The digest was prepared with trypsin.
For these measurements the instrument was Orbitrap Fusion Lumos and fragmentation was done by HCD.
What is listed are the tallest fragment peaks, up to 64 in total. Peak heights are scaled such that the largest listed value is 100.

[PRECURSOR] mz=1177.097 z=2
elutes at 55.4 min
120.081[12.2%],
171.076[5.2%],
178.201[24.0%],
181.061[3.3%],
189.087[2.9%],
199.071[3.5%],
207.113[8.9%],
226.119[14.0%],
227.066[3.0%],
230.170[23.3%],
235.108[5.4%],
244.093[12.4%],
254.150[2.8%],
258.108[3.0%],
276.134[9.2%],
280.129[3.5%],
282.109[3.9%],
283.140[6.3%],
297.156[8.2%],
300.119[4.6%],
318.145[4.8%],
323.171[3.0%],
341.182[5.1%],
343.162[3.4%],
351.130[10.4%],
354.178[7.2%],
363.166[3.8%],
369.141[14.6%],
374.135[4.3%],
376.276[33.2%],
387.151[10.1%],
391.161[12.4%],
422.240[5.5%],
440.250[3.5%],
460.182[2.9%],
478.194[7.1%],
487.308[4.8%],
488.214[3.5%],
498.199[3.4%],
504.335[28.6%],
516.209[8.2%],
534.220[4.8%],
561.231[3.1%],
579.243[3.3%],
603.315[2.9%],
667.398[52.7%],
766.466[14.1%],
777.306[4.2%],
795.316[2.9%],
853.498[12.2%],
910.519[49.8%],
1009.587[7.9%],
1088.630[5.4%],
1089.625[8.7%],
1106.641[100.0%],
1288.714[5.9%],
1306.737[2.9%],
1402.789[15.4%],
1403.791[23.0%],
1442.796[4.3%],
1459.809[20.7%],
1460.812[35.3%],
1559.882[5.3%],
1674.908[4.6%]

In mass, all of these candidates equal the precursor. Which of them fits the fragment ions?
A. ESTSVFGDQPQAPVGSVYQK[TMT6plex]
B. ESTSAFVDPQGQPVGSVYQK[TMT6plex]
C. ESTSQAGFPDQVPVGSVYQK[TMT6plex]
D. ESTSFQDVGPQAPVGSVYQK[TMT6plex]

The answer is D, ESTSFQDVGPQAPVGSVYQK[TMT6plex].

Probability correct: 99%
What each peak is: y(1) +K[TMT6plex] = 376.276, y(2) +Q = 504.335, y(3) +Y = 667.398, y(4) +V = 766.466, y(5) +S = 853.498, y(6) +G = 910.519, y(7) +V = 1009.587, y(8) +P = 1106.641, y(11) +PQA = 1402.789, y(12) +G = 1459.809, b(7) = 795.316, y(2)-NH3 = 487.308, y(8)-H2O = 1088.630, y(10)-NH3 = 1288.714, y(12)-NH3 = 1442.796, b(2)-H2O = 199.071, b(3)-H2O = 300.119, b(4)-H2O = 387.151, b(5)-H2O = 534.220, b(7)-H2O = 777.306, a(2) = 189.087, internal SF-CO = 207.113, internal PQ = 226.119, internal SF = 235.108, internal QD = 244.093, internal VGP = 254.150, internal FQ = 276.134, internal GPQ = 283.140, internal PQA = 297.156, internal PVGS = 341.182, internal QDV = 343.162, internal GPQA = 354.178, internal SFQ = 363.166, internal FQD = 391.161, internal PVGSV = 440.250, internal SFQD = 478.194, internal PVGSVY = 603.315, Imm-F = 120.081, intact tag = 230.170, y(11) iso1 = 1403.791, y(12) iso1 = 1460.812